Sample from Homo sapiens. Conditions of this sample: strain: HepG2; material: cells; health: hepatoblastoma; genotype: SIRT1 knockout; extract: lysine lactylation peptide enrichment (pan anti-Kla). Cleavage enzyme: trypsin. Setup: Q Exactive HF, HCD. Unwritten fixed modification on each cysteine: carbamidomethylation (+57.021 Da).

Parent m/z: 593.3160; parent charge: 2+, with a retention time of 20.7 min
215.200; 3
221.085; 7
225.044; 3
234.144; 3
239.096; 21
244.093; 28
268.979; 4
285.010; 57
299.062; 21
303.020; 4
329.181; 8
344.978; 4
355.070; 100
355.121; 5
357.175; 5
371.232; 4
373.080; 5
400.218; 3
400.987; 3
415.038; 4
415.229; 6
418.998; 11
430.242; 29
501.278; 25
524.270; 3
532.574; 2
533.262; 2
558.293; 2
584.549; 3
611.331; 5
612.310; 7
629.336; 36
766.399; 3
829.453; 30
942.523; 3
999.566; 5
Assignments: y4 (430.24); y5 +A (501.28); y6 +Q (629.34); y7 +K(lac) (829.45); y7^2+ (415.23); y9 +GL (999.57); b3 +DAG (244.09); b4 +L (357.18); y6-H2O (611.33); y6-NH3 (612.31); a4 (329.18); int GLK(lac) (371.23); int K(lac)QA (400.22)
First choice: DAGLK(lac)QAPASR
Confidence: 0.75
Could also be: another sequence or form [0.25]